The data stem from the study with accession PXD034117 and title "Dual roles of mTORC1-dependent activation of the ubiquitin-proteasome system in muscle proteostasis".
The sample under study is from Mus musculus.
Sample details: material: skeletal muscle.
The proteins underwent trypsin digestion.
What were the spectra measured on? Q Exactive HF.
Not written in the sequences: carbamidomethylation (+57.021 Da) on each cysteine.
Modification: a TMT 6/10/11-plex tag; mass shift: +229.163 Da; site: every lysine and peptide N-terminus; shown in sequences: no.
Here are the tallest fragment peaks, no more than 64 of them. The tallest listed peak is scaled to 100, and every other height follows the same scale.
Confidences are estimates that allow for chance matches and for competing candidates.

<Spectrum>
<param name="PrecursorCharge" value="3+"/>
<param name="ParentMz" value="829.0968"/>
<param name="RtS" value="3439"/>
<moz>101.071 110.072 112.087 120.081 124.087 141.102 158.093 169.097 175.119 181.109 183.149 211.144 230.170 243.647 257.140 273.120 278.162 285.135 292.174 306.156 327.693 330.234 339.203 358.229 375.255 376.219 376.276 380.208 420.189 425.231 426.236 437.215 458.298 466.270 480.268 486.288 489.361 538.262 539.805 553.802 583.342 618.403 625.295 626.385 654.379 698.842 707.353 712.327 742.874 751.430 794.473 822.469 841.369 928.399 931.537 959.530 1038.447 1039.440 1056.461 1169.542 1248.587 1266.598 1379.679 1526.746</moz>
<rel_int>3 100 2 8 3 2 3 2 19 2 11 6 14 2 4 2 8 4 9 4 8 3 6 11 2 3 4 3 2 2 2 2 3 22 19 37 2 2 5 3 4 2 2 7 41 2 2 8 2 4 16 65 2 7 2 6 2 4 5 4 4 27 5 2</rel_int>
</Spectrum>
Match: QQPAPAHFLPIQSESSTFDR
P(correct): 0.99
Lower-ranked matches: n/a
Mods: only the fixed ones
Error: +3.4 ppm
Bonds covered: 18 of 19
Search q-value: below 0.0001
Source protein: Supervillin (Svil, Q8K4L3)
Protein's organism: Mus musculus
Order taken from the database: F18-D19
Matched peaks: 101.071 -> immonium Q, 110.072 -> immonium H, 112.087 -> immonium R-NH3, 120.081 -> immonium F, 141.102 -> internal PA-CO, 158.093 -> y1-NH3, 169.097 -> internal PA, 175.119 -> y1, 183.149 -> internal LP-CO, 211.144 -> internal LP, 230.170 -> cleaved tag, 257.140 -> internal HF-CO, 273.120 -> y2-NH3, 285.135 -> internal HF, 306.156 -> internal PAH, 330.234 -> a1, 339.203 -> internal PIQ, 358.229 -> b1, 420.189 -> y3-NH3, 426.236 -> internal PIQS, 437.215 -> y3, 480.268 -> b7^2, 486.288 -> b2, 538.262 -> y4, 553.802 -> b8^2, 583.342 -> b3, 625.295 -> y5, 626.385 -> a4, 654.379 -> b4, 712.327 -> y6, 751.430 -> b5, 794.473 -> a6, 822.469 -> b6, 841.369 -> y7, 928.399 -> y8, 931.537 -> a7, 959.530 -> b7, 1038.447 -> y9-H2O, 1039.440 -> y9-NH3, 1056.461 -> y9, 1169.542 -> y10, 1248.587 -> y11-H2O, 1266.598 -> y11, 1379.679 -> y12, 1526.746 -> y13